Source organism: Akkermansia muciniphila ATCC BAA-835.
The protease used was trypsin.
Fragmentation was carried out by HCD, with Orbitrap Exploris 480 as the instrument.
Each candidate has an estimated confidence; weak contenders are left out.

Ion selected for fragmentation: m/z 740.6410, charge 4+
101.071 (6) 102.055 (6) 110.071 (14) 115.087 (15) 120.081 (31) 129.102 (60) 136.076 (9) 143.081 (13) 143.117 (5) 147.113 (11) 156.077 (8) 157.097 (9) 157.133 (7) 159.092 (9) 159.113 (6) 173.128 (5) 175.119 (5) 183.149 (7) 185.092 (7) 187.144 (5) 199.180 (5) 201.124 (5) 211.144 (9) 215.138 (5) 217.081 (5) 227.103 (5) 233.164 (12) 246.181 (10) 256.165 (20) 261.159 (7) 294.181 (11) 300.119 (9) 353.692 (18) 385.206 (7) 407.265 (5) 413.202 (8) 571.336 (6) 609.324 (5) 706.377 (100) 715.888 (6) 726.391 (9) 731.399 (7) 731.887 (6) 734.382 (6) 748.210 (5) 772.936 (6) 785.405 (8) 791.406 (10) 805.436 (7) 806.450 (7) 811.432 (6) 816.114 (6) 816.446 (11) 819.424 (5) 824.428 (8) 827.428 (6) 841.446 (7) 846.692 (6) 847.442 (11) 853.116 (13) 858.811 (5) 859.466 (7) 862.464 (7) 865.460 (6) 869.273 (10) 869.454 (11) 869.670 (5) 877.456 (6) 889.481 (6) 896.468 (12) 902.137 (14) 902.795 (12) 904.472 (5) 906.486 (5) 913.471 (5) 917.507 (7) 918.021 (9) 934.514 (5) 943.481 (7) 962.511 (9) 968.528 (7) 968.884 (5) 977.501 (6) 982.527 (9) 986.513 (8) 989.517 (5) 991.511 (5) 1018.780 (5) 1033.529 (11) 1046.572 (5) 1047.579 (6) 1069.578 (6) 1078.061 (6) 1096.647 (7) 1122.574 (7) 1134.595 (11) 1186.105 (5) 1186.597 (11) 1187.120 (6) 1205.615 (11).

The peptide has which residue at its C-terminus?
K = lysine.

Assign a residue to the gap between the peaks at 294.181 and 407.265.
The residue mass of leucine or isoleucine (L/I) is 113.084, which matches the gap of 113.084.

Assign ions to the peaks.
| m/z | ion |
|---|---|
| 147.11 | y1 |
| 294.18 | y2 |
| 407.27 | y3 |
| 609.32 | y5 |
| 706.38 | y6 |
| 353.69 | y6(2+) |
| 805.44 | y7 |
| 862.46 | y8 |
| 1033.53 | y10 |
| 1205.62 | y12 |
| 962.51 | y17(2+) |
| 1186.11 | y22(2+) |
| 853.12 | y24(3+) |
| 902.14 | y25(3+) |
| 143.08 | b2 |
| 256.17 | b3 |
| 1078.06 | b21(2+) |
| 129.10 | y1-H2O |
| 869.45 | b16-NH3(2+) |
| 904.47 | b17-H2O(2+) |
| 115.09 | a2 |
| 300.12 | internal PSD |
| 413.20 | internal PSDI |
| 120.08 | immonium F |
| 136.08 | immonium Y |
| 159.09 | immonium W |
| 1186.60 | y22(2+) isotope |

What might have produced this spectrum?
AAIFSVGAFGDKWYKIATGNGVPSDIFK
Est. probability: 99%

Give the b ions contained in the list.
b2, b3 and b21.